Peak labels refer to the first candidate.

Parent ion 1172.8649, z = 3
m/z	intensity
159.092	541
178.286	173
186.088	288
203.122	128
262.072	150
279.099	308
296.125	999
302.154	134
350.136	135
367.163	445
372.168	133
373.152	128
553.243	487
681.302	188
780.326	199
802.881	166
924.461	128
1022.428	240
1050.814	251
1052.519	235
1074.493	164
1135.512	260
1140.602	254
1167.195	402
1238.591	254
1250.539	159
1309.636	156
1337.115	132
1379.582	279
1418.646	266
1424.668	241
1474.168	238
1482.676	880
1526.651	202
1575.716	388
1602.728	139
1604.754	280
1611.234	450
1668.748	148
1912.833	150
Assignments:
- 296.125: y2 +NY
- 367.163: y3 +A
- 553.243: y4 +W
- 681.302: y5 +Q
- 1604.754: y13
- 802.881: y13^2
- 302.154: b3 +VMA
- 780.326: b7
- 1022.428: b9 +NQ
- 1135.512: b10 +L
- 1250.539: b11 +D
- 1379.582: b12 +E
- 1526.651: b13 +F
- 1912.833: b17
- 1337.115: b24^2
- 1418.646: b25^2 +Y
- 1482.676: b26^2 +Q
- 1575.716: b27^2 +W
- 1611.234: b28^2 +A
- 279.099: y2-NH3
- 350.136: y3-NH3
- 1474.168: b26-NH3^2
- 1602.728: b28-NH3^2
- 203.122: a2
- 1167.195: precursor-NH3^3
- 186.088: int(AN)
- 372.168: int(WAN)
- 159.092: immonium W
Ranking:
* VMAADYENQLDEFSLDAPIVAHENYQWANY | 90%
PTMs: none; Chemical formula: C158H222N38O52S; Calculated monoisotopic mass: 3515.5616 Da; Explained intensity: 79%; Bonds covered: 13 of 29; Protein: Galactokinase (galK, P0A6T4); Location: 66-95; Species: Escherichia coli; Precursor neutral mass: 3515.573 Da

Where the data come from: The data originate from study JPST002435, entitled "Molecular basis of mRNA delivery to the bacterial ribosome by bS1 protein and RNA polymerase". Biological source: Escherichia coli. The sample: fraction: peptide SEC fraction 7. Digestion enzyme: trypsin. Spectra were acquired by HCD fragmentation; the instrument was Orbitrap Fusion Lumos.